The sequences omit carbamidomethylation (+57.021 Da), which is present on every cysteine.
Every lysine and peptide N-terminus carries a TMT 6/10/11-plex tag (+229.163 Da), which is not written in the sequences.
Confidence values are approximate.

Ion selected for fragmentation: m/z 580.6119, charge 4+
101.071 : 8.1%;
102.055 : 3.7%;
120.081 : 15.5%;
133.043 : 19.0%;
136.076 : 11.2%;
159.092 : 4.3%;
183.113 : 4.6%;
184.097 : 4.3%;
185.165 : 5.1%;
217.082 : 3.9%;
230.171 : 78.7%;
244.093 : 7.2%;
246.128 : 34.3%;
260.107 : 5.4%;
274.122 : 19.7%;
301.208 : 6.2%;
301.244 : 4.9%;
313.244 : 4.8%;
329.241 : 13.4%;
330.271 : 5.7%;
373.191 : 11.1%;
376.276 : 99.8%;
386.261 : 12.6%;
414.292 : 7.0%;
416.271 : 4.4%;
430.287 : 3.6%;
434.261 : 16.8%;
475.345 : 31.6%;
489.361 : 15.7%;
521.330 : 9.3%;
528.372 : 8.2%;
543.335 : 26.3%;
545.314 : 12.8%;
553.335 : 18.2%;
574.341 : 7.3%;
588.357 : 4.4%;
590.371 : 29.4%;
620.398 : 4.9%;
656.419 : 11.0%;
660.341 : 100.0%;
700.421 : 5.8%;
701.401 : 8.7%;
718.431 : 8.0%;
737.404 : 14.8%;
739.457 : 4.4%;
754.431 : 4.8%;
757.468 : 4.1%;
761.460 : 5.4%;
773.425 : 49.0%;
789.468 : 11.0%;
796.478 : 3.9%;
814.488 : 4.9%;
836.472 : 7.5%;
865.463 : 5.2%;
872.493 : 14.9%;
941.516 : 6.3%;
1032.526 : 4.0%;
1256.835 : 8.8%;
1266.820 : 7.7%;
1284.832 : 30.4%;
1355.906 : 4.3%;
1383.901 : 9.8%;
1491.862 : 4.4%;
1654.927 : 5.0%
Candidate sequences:
#1 ALELTGLKVFGNEIK (0.99)
Mods: only the fixed ones
Formula: C99[13C]12H186N21[15N]3O28
Theoretical neutral mass: 2318.4182 Da
Mass error: +0.1 ppm
Share of listed intensity explained: 39%
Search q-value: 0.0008
Protein's organism: Homo sapiens
Marked peaks:
101.071 : 8.1% = none;
102.055 : 3.7% = imm. E;
120.081 : 15.5% = imm. F;
133.043 : 19.0% = none;
136.076 : 11.2% = none;
159.092 : 4.3% = none;
183.113 : 4.6% = none;
184.097 : 4.3% = none;
185.165 : 5.1% = none;
217.082 : 3.9% = none;
230.171 : 78.7% = cleaved tag;
244.093 : 7.2% = none;
246.128 : 34.3% = none;
260.107 : 5.4% = none;
274.122 : 19.7% = none;
301.208 : 6.2% = b(1);
301.244 : 4.9% = none;
313.244 : 4.8% = none;
329.241 : 13.4% = none;
330.271 : 5.7% = none;
373.191 : 11.1% = none;
376.276 : 99.8% = y(1);
386.261 : 12.6% = none;
414.292 : 7.0% = b(2);
416.271 : 4.4% = none;
430.287 : 3.6% = none;
434.261 : 16.8% = none;
475.345 : 31.6% = none;
489.361 : 15.7% = y(2);
521.330 : 9.3% = none;
528.372 : 8.2% = internal-GLK;
543.335 : 26.3% = b(3);
545.314 : 12.8% = none;
553.335 : 18.2% = none;
574.341 : 7.3% = none;
588.357 : 4.4% = none;
590.371 : 29.4% = none;
620.398 : 4.9% = none;
656.419 : 11.0% = b(4);
660.341 : 100.0% = none;
700.421 : 5.8% = none;
701.401 : 8.7% = none;
718.431 : 8.0% = none;
737.404 : 14.8% = none;
739.457 : 4.4% = b(5)-H2O;
754.431 : 4.8% = none;
757.468 : 4.1% = b(5);
761.460 : 5.4% = none;
773.425 : 49.0% = none;
789.468 : 11.0% = y(5);
796.478 : 3.9% = b(6)-H2O;
814.488 : 4.9% = b(6);
836.472 : 7.5% = none;
865.463 : 5.2% = none;
872.493 : 14.9% = none;
941.516 : 6.3% = none;
1032.526 : 4.0% = none;
1256.835 : 8.8% = a(8);
1266.820 : 7.7% = b(8)-H2O;
1284.832 : 30.4% = b(8);
1355.906 : 4.3% = a(9);
1383.901 : 9.8% = b(9);
1491.862 : 4.4% = none;
1654.927 : 5.0% = none

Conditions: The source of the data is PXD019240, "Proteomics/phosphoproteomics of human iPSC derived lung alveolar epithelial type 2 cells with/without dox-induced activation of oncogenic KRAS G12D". Sample organism: Homo sapiens. The sample: strain: iPSC line with NKX2-1 GFP and SFTPC tdTomato reporters; material: iPSC-derived alveolar epithelial type 2 cells; genotype: doxycycline-inducible KRAS G12D in AAVS1; extract: whole proteome; tmt mix: doxycycline vs vehicle. enzyme=trypsin. Spectrometer: Q Exactive HF-X. Multiply charged fragments may be listed at their singly charged m/z, since the data were charge-deconvoluted.